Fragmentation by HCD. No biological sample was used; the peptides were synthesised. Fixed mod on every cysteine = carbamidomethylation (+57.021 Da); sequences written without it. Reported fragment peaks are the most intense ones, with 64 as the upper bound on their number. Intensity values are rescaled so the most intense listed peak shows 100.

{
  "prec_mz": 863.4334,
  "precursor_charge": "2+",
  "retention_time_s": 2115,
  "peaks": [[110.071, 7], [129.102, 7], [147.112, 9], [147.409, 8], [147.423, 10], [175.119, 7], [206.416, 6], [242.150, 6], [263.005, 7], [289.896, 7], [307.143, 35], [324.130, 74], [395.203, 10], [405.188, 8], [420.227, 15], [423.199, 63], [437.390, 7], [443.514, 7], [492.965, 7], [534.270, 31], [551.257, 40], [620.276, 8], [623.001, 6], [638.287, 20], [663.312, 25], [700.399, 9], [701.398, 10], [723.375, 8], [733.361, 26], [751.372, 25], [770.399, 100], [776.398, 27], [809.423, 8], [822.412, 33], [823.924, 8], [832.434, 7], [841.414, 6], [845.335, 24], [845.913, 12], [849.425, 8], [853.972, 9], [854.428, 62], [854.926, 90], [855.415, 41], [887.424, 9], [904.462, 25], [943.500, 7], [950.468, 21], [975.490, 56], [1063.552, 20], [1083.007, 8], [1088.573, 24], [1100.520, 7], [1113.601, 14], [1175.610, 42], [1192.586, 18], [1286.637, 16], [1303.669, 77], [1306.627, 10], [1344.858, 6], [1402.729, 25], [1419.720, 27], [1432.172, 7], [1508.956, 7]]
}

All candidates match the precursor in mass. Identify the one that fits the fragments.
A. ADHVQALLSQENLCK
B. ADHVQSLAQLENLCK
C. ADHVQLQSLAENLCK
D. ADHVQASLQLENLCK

Best fit: B
Ion matches (b and y): 16 for A, 24 for B, 16 for C and 20 for D.

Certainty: 0.99
Assignments: [(147.112, "y1"), (307.143, "y2"), (420.227, "y3"), (534.270, "y4"), (663.312, "y5"), (776.398, "y6"), (904.462, "y7"), (975.490, "y8"), (1088.573, "y9"), (1175.610, "y10"), (1303.669, "y11"), (1402.729, "y12"), (770.399, "y13 2+"), (324.130, "b3"), (423.199, "b4"), (551.257, "b5"), (638.287, "b6"), (751.372, "b7"), (822.412, "b8"), (950.468, "b9"), (1063.552, "b10"), (1192.586, "b11"), (1306.627, "b12"), (1419.720, "b13"), (129.102, "y1-H2O"), (887.424, "y7-NH3"), (1286.637, "y11-NH3"), (405.188, "b4-H2O"), (620.276, "b6-H2O"), (733.361, "b7-H2O"), (395.203, "a4"), (723.375, "a7"), (854.428, "precursor-H2O 2+"), (854.926, "precursor-NH3 2+"), (242.150, "internal QL"), (110.071, "immonium H")]